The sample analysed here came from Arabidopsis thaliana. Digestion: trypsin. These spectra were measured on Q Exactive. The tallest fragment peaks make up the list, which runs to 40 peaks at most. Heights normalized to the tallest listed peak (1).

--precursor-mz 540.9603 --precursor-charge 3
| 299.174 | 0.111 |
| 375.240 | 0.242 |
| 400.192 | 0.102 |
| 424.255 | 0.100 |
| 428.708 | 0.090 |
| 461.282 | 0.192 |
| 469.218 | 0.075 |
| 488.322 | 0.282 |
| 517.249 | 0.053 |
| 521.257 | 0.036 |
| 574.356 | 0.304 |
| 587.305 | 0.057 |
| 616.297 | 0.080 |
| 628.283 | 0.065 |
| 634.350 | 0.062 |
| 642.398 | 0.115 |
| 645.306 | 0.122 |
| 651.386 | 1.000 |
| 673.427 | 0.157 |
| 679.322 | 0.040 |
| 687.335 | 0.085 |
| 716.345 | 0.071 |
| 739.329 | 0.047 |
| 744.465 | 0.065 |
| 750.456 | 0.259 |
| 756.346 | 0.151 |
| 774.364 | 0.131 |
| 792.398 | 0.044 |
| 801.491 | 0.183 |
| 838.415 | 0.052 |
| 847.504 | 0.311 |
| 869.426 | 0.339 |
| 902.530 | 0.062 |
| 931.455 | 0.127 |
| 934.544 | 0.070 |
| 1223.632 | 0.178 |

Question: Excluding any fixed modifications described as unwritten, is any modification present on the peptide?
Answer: The answer is no.

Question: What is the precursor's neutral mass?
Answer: With 1.00728 as the proton mass, (m/z − 1.00728) × 3 = 1619.859 Da.

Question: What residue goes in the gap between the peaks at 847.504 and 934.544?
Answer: Difference 87.040, in line with serine (S) (residue mass 87.032).

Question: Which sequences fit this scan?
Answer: LANVSSDSPVYLSLR
Certainty: very high, 99%

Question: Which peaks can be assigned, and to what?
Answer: 375.240 = y3+ +SLR | 488.322 = y4+ +L | 651.386 = y5+ +Y | 750.456 = y6+ +V | 847.504 = y7+ +P | 424.255 = y7++ | 934.544 = y8+ +S | 1223.632 = y11+ +SSD | 299.174 = b3+ +LAN | 687.335 = b7+ | 774.364 = b8+ +S | 634.350 = y5-NH3+ | 756.346 = b8-H2O+

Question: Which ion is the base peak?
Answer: The signal at m/z 651.386 corresponds to y5+, namely the last 5 residues (YLSLR), charge 1+.